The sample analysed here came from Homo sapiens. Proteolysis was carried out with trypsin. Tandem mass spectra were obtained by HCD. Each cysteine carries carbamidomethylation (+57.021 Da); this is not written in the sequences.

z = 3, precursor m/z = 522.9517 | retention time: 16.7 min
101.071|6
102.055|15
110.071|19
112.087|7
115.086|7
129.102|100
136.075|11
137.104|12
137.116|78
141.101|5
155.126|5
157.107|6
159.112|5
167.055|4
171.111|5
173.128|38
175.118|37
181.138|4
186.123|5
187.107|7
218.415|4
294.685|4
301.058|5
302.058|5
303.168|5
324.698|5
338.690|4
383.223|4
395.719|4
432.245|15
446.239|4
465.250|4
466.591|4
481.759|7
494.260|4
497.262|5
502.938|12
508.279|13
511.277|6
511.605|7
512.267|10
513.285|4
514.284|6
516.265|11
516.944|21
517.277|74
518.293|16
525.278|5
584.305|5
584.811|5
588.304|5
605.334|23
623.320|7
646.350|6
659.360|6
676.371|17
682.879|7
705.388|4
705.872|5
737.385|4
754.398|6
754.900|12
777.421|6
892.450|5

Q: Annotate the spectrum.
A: 175.118 (y(1)+); 605.334 (y(5)+); 303.168 (y(5)++); 676.371 (y(6)+); 338.690 (y(6)++); 777.421 (y(7)+); 705.872 (y(12)++); 157.107 (b(2)++); 395.719 (b(6)++); 446.239 (b(7)++); 481.759 (b(8)++); 525.278 (b(9)++); 646.350 (b(11)++); 588.304 (y(5)-NH3+); 659.360 (b(5)-NH3+); 516.265 (b(9)-H2O++); 516.944 (parent-H2O+++); 517.277 (parent-NH3+++); 112.087 (imm R-NH3); 136.075 (imm Y)

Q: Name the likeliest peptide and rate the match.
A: RRLSYNTASNKTR
Reliability: confident, 99%

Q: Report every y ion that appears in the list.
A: y1, y5, y6, y7 and y12.